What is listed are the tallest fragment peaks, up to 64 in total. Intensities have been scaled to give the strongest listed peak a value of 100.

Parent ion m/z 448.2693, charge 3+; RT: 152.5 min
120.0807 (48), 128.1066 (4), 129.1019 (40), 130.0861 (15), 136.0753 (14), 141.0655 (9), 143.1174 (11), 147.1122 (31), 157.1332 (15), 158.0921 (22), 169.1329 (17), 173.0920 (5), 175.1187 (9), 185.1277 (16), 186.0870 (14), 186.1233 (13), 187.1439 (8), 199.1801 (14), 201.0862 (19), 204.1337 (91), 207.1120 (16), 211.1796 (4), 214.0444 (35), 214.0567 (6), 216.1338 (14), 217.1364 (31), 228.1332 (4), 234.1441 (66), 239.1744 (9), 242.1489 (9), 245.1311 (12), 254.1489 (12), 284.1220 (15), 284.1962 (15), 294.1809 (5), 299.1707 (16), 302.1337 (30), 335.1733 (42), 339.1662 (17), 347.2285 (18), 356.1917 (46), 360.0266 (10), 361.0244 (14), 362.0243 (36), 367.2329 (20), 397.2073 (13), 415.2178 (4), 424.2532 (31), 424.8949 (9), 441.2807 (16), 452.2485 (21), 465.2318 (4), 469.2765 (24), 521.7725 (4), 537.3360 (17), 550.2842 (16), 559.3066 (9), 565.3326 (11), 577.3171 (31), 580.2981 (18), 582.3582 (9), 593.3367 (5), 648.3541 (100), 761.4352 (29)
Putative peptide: NALGLLIAETISK
Certainty: confident
Modifications: none | Formula: C60H107N15O19 | Calculated mass: 1341.7868 Da | Precursor neutral mass: 1341.786 Da
Ions assigned: 147.1122 [y1], 234.1441 [y2], 347.2285 [y3], 577.3171 [y5], 648.3541 [y6], 761.4352 [y7], 186.0870 [b2], 299.1707 [b3], 356.1917 [b4], 469.2765 [b5], 582.3582 [b6], 129.1019 [y1-H2O], 130.0861 [y1-NH3], 216.1338 [y2-H2O], 559.3066 [y5-H2O], 339.1662 [b4-NH3], 452.2485 [b5-NH3], 565.3326 [b6-NH3], 158.0921 [a2], 441.2807 [a5], 242.1489 [internal ALG], 284.1220 [internal AET-H2O], 284.1962 [internal LGL], 302.1337 [internal AET], 415.2178 [internal IAET]

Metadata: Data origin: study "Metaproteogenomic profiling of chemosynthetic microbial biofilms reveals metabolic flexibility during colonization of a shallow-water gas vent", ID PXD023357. Experimental condition: organism: microbial mat metagenome (Epsilon- and Gammaproteobacteria); material: filamentous microbial biofilm; setting: shallow-water marine gas vent, about 3 m depth; extract: total protein, Laemmli buffer and urea, in-gel trypsin digest; method: label-free nanoLC-MS/MS, C18, Q Exactive HF, data-dependent acquisition. Digestion enzyme: trypsin.